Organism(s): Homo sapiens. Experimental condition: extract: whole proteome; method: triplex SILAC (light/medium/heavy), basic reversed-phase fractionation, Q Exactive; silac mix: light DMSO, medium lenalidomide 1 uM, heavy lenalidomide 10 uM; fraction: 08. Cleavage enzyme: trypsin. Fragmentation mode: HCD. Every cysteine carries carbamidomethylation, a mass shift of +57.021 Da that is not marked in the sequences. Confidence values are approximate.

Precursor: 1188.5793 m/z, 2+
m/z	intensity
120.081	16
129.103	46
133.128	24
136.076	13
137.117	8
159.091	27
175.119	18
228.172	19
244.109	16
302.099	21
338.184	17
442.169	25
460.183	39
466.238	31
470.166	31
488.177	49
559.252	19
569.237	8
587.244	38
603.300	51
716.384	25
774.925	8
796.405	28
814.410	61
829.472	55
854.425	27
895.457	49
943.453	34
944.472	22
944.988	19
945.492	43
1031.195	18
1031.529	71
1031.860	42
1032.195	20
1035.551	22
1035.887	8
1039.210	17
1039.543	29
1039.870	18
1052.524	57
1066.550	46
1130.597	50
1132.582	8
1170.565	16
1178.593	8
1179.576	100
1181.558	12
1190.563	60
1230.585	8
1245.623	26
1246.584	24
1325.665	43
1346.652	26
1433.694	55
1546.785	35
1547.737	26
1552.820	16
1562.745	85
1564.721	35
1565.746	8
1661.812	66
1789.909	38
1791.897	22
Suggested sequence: EDGWVKVESTDVSDLLHQYR, near certain
Mods: none; Molecular formula: C104H158N28O36; Error: +2.0 ppm; Intensity explained: 60%; Bond coverage: 16 of 19; Organism: Homo sapiens; Precursor neutral mass: 2375.144 Da
Identified fragments:
y1 +R: 175.12
y2 +Y: 338.18
y3 +Q: 466.24
y4 +H: 603.30
y5 +L: 716.38
y6 +L: 829.47
y8 +SD: 1031.53
y9 +V: 1130.60
y10 +D: 1245.62
y12 +ST: 1433.69
y13 +E: 1562.75
y14 +V: 1661.81
y15 +K: 1789.91
y15++: 895.46
y16++ +V: 944.99
y18++ +GW: 1066.55
b3 +EDG: 302.10
b4 +W: 488.18
b5 +V: 587.24
b7 +KV: 814.41
b8 +E: 943.45
b4-H2O: 470.17
b5-H2O: 569.24
b7-H2O: 796.41
a4: 460.18
a5: 559.25
precursor-H2O++: 1179.58
VK internal: 228.17
GW internal: 244.11
Imm-Y: 136.08
Imm-W: 159.09